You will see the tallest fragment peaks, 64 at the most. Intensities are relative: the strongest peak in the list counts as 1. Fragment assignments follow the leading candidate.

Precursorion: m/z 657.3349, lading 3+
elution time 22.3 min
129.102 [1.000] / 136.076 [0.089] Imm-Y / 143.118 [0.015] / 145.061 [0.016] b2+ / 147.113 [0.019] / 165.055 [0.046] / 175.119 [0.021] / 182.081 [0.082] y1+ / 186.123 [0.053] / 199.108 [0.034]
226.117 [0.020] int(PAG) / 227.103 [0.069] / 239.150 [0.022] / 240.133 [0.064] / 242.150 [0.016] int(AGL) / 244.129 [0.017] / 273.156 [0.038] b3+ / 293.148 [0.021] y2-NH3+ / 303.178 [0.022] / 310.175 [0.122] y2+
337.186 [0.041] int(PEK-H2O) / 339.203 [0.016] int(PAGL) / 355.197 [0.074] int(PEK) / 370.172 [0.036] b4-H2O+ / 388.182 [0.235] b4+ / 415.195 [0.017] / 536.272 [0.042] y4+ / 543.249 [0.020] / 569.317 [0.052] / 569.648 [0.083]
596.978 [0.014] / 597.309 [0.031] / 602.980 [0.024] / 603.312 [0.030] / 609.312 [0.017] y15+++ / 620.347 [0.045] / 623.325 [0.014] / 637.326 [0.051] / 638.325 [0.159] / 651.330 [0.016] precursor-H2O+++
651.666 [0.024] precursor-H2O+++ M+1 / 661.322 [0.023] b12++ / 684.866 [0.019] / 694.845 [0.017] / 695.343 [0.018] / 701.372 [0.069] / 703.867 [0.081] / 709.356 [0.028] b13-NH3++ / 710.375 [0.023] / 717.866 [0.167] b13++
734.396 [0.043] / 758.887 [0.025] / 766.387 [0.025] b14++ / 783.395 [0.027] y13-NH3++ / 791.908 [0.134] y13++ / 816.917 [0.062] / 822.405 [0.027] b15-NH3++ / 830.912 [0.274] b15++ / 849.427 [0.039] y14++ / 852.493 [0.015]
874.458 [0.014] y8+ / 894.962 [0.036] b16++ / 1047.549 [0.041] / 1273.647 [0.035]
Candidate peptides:
#1 SGKDPNH(cam)FRPAGLPEKY [medium]

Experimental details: The sample derives from Homo sapiens. Recorded for this sample: material: HDL from plasma; clinical group: hemodialysis, non-diabetic. The protease here was trypsin. The mass spectrometer used for acquisition was Q Exactive.